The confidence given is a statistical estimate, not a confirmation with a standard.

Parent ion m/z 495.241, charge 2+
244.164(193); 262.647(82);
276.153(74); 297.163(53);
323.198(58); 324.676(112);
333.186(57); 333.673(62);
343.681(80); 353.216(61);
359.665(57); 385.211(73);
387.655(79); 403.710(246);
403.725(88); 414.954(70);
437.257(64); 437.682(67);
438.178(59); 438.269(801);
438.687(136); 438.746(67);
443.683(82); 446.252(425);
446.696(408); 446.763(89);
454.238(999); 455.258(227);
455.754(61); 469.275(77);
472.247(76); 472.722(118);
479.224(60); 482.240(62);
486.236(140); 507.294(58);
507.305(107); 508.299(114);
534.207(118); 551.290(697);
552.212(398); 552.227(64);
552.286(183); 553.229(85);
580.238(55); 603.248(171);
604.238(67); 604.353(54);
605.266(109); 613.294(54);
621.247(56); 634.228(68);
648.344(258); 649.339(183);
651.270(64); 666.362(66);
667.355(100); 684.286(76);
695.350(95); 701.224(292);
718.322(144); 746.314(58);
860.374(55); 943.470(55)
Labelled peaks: y2+ 244.16; y4+ 438.27; y5+ 605.27; b4+ 552.21; b6+ 746.31; y5-H3PO4+ 507.29; b4-H3PO4+ 454.24; b4-H2O+ 534.21; b5-H3PO4+ 551.29; b6-H3PO4+ 648.34; b6-H3PO4++ 324.68; a6+ 718.32; p-H3PO4++ 446.25; p-H2O++ 486.24
Best match: LRDS[+79.9663]PPPK - secure
PTMs: phosphorylation on S4
Calculated monoisotopic mass: 988.4743 Da
Matched intensity: 48%
Bonds covered: 3 of 7
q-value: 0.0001
From protein: Serine/threonine-protein kinase PAK 6 (PAK6, Q9NQU5)
Position in protein: 613-620

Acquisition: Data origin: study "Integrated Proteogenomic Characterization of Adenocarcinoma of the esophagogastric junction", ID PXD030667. Origin (species): Homo sapiens. The sample was digested using trypsin. Data acquired on autoflex.